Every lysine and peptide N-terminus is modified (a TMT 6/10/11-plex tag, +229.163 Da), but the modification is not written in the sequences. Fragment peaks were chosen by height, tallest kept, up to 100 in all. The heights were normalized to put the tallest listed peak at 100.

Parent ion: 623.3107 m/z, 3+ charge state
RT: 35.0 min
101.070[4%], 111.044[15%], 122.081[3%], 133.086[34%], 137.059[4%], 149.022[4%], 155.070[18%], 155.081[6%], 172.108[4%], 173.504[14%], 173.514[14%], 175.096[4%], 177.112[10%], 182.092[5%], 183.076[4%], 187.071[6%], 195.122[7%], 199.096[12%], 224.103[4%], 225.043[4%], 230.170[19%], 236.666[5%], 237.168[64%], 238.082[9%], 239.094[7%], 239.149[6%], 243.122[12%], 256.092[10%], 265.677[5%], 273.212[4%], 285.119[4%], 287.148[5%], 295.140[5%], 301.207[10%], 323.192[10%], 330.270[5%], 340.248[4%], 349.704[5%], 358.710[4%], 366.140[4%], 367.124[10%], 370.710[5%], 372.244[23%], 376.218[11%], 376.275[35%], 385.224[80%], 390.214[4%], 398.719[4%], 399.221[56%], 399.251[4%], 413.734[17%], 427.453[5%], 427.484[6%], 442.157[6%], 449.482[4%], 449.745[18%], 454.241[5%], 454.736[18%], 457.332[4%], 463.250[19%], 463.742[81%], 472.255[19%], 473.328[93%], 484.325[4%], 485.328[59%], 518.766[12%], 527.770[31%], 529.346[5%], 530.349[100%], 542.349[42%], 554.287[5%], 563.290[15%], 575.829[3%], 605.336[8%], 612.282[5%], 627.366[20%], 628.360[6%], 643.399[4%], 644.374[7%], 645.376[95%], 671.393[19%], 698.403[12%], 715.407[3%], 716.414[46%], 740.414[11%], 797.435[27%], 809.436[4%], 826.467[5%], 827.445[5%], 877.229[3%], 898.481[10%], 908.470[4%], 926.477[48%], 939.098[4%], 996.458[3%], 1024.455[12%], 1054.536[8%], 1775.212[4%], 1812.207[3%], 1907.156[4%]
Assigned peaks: 376.275 (y1+ +K); 473.328 (y2+ +P); 237.168 (y2++); 530.349 (y3+ +G); 265.677 (y3++); 645.376 (y4+ +D); 323.192 (y4++); 716.414 (y5+ +A); 358.710 (y5++); 301.207 (b1+ +A); 372.244 (b2+ +A); 485.328 (b3+ +L); 542.349 (b4+ +G); 671.393 (b5+ +E); 1024.455 (b8+ +S[+79.9663]GE); 627.366 (y4-H2O+); 698.403 (y5-H2O+); 349.704 (y5-H2O++); 826.467 (y6-H2O+); 827.445 (y6-NH3+); 413.734 (y6-H2O++); 740.414 (b6-H3PO4+); 797.435 (b7-H3PO4+); 926.477 (b8-H3PO4+); 1054.536 (b9-H3PO4+); 273.212 (a1+); 457.332 (a3+); 643.399 (a5+); 996.458 (a8+); 155.081 (int. GP); 187.071 (int. GE); 101.070 (immonium Q); 230.170 (cleaved tag)
Rank 1: AALGES[+79.9663]GEQADGPK
Certainty: 0.99
Not ruled out: -
Formula: C70[13C]8H129N18[15N]2O30P; Theoretical neutral mass: 1866.9130 Da; Mass error: -1.5 ppm; Share of listed intensity explained: 53%; Bond coverage: 11 of 13; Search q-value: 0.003; Protein's organism: Homo sapiens; Order not fixed by the main ion series: S6-E8

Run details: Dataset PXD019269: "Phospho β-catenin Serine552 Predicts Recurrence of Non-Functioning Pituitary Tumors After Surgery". The origin of the sample is Homo sapiens. Experimental condition: material: pituitary tumour tissue; clinical group: non-functioning pituitary tumour; extract: TiO2 phosphopeptide enrichment; tmt channels: non-invasive/non-recurrent (126), invasive (127, 129), recurrent (130); fraction: bRPLC fraction 9. Cleaved with trypsin. Fragmentation by HCD; spectra measured on LTQ Orbitrap.